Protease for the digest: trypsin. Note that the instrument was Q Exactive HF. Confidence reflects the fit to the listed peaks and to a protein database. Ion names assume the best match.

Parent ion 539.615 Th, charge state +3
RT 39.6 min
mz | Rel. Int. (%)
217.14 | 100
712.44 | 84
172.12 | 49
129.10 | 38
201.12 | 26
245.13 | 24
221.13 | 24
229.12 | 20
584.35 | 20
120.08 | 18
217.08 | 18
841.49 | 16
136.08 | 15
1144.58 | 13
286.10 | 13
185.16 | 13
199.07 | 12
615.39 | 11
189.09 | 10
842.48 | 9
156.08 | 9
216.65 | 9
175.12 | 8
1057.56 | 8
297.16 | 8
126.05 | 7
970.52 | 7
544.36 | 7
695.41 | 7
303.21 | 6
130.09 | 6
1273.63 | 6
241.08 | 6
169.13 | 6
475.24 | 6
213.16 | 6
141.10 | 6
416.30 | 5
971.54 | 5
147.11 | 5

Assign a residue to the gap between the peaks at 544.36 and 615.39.
Between the peaks lies a gap of 71.03, matching alanine (A), for which the residue mass is 71.04.

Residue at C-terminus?
It is lysine (K).

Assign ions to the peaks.
y1+ = 147.11, y2+ = 303.21, y3+ = 416.30, y4+ = 544.36, y5+ = 615.39, y6+ = 712.44, y7+ = 841.49, y9+ = 1057.56, y10+ = 1144.58, y11+ = 1273.63, b2+ = 245.13, y1-H2O+ = 129.10, y1-NH3+ = 130.09, y6-NH3+ = 695.41, a2+ = 217.14, internal-LV-CO = 185.16, internal-ES-CO = 189.09, internal-ES-H2O = 199.07, internal-VE-CO = 201.12, internal-LV = 213.16, internal-ES = 217.08, internal-VE = 229.12, internal-PAQ = 297.16

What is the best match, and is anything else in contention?
MLVESSEEPAQLRK (almost certain)